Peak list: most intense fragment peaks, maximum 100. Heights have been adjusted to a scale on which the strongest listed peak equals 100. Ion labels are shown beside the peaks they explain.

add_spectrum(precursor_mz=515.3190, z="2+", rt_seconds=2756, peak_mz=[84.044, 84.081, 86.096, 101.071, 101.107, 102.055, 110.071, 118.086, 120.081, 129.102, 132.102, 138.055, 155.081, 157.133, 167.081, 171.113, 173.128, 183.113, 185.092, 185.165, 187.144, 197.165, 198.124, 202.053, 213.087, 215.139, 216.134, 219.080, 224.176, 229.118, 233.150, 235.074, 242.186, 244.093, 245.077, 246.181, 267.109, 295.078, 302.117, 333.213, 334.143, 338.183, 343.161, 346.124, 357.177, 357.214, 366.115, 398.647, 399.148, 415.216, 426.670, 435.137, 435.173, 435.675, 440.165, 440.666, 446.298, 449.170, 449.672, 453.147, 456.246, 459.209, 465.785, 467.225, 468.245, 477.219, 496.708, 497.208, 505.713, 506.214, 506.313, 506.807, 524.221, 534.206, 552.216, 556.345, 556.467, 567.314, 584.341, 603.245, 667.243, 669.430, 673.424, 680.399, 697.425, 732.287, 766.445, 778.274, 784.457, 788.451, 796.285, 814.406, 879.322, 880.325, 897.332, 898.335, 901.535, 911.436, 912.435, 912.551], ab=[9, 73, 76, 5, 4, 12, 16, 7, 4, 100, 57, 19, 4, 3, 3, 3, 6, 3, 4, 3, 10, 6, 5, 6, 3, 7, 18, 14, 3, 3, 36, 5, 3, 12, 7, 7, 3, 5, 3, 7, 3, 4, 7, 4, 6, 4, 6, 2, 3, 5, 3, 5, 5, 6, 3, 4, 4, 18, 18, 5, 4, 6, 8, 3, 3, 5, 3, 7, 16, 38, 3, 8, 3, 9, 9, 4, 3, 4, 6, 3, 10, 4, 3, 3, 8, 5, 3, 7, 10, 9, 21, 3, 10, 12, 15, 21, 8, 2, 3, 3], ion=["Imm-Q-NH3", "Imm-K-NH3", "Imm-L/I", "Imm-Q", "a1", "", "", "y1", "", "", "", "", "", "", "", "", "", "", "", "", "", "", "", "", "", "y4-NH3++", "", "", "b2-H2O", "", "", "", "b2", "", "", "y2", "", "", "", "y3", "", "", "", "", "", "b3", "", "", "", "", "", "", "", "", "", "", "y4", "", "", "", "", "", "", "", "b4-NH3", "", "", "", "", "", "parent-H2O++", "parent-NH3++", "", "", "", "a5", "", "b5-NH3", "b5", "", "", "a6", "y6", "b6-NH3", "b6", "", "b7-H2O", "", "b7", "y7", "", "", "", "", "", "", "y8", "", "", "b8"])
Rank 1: KLDQVLSKV
How sure: 99%
PTMs: none
Formula: C46H84N12O14
Bond coverage: 7 of 8
Source protein: Centriolin (CNTRL, Q7Z7A1)
Organism: Homo sapiens

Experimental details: The sample is from Homo sapiens. Conditions of this sample: run type: fraction series; strain: SK-N-MC expressing HLA-A*02:01; material: cells; health: Ewing sarcoma; treatment: interferon gamma; dose: 100 IU/mL; time: 24 h; extract: HLA class I peptides (bb7.2 immunoprecipitation); fraction: 9. Proteolytic digestion was not part of the sample preparation. The fragmentation method was HCD, and the measurements were made on Orbitrap Fusion.